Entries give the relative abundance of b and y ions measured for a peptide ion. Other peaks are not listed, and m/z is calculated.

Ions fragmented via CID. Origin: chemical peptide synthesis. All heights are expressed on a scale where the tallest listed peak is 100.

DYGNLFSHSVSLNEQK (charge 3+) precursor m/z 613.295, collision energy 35
275.171 1 y2
279.098 8 b2
316.174 1 y5^2
336.119 1 b3
359.690 6 y6^2
404.214 1 y3
409.224 1 y7^2
450.162 2 b4
467.706 1 b8^2
511.222 2 b9^2
518.257 8 y4
521.270 3 y9^2
560.757 21 b10^2
563.246 6 b5
564.786 7 y10^2
604.273 8 b11^2
631.341 5 y5
638.320 20 y11^2
660.815 1 b12^2
694.862 9 y12^2
710.314 2 b6
718.373 59 y6
751.884 6 y13^2
780.394 100 y14^2
782.357 2 b14^2
797.346 1 b7
817.441 1 y7
846.387 5 b15^2
861.926 1 y15^2
904.473 1 y8
934.405 1 b8
1021.437 2 b9
1041.532 1 y9
1120.506 4 b10
1128.564 1 y10
1207.538 1 b11
1320.622 1 b12
1434.665 1 b13

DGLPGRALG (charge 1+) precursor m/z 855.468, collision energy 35
260.160 1 y3
286.140 1 b3
383.193 1 b4
416.262 1 y4
440.214 1 b5
473.283 1 y5
570.336 3 y6
596.315 2 b6
667.352 1 b7
683.420 1 y7
740.441 100 y8
780.436 4 b8

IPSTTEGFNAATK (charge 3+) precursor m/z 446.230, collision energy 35
147.113 4 y1
160.102 1 y3^2
195.621 2 y4^2
211.144 5 b2
248.160 5 y2
252.642 9 y5^2
298.176 2 b3
319.198 20 y3
326.177 13 y6^2
354.687 31 y7^2
390.235 30 y4
399.224 9 b4
500.271 33 b5
504.278 60 y5
520.256 1 y10^2
563.772 8 y11^2
612.299 31 y12^2
629.314 65 b6
651.346 14 y6
686.336 100 b7
708.367 29 y7
833.404 24 b8
837.410 2 y8
947.447 10 b9
1018.484 1 b10

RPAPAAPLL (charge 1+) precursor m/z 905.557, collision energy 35
254.161 11 b2
325.198 10 b3
342.239 42 y3
413.276 13 y4
422.251 7 b4
493.288 29 b5
564.325 51 b6
581.366 66 y6
652.403 32 y7
661.378 5 b7
749.456 36 y8
774.462 100 b8

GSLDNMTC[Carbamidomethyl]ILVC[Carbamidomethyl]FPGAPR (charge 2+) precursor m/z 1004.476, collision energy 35
343.209 2 y3
373.172 1 b4
400.230 4 y4
487.215 1 b5
497.283 52 y5
565.313 1 y10^2
618.255 3 b6
644.352 46 y6
645.328 16 y11^2
695.852 1 y12^2
719.303 2 b7
761.372 1 y13^2
804.382 100 y7
818.394 2 y14^2
875.907 1 y15^2
879.333 3 b8
903.451 51 y8
932.449 3 y16^2
992.418 7 b9
1016.535 44 y9
1105.502 11 b10
1129.619 13 y10
1204.570 24 b11
1289.649 17 y11
1364.601 12 b12
1390.697 18 y12
1511.669 18 b13
1521.737 4 y13
1608.722 2 b14
1635.780 1 y14
1665.743 2 b15
1736.781 12 b16
1750.807 1 y15
1863.891 1 y16